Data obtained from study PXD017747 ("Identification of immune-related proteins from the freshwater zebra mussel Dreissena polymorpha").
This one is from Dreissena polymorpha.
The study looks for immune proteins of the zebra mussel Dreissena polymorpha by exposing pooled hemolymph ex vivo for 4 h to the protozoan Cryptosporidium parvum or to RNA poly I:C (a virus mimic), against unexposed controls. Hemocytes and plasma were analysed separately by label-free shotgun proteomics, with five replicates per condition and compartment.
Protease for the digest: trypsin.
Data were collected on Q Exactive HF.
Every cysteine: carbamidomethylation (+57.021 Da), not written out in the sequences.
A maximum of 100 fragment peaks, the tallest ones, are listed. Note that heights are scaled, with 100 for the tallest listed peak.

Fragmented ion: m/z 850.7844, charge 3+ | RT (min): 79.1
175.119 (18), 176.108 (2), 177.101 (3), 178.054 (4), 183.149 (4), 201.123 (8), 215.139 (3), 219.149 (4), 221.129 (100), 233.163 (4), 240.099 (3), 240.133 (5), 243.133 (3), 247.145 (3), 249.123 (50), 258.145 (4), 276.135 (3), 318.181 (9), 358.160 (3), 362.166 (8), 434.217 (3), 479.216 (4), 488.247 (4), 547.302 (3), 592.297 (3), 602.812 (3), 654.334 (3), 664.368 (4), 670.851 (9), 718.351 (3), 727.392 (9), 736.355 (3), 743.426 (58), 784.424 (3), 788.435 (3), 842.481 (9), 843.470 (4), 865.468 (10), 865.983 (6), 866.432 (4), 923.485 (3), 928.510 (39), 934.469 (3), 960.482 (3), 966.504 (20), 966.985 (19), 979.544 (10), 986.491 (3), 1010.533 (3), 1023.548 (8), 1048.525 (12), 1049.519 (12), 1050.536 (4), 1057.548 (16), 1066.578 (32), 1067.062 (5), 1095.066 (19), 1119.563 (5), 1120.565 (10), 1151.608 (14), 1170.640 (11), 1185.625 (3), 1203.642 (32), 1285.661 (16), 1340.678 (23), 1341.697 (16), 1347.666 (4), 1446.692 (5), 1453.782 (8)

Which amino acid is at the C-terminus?
Arginine, R.

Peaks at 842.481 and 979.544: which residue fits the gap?
Gap of 137.063 observed, consistent with residue mass 137.059 for histidine (H).

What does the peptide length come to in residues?
The peptide has 22 residues.

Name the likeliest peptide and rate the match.
TFLGSISDYIIHHSHVPVLVCR
Probability correct: 99%

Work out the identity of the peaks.
175.12 (y1), 434.22 (y3), 547.30 (y4), 743.43 (y6), 842.48 (y7), 979.54 (y8), 1066.58 (y9), 1203.64 (y10), 670.85 (y11^2), 1453.78 (y12), 727.39 (y12^2), 865.47 (y14^2), 966.50 (y16^2), 1095.07 (y19^2), 1151.61 (y20^2), 249.12 (b2), 1185.63 (y10-H2O), 1057.55 (y18-H2O^2), 488.25 (b5-H2O), 221.13 (a2), 201.12 (int SI), 240.13 (int LGS-H2O), 258.15 (int LGS), 479.22 (int ISDY)
Probably co-isolated: AVFVDLEPTVIDEVR, 2+, precursor 851.46. Ions: 318.18 (b3), 928.51 (y8), 1170.64 (y10), 1285.66 (y11)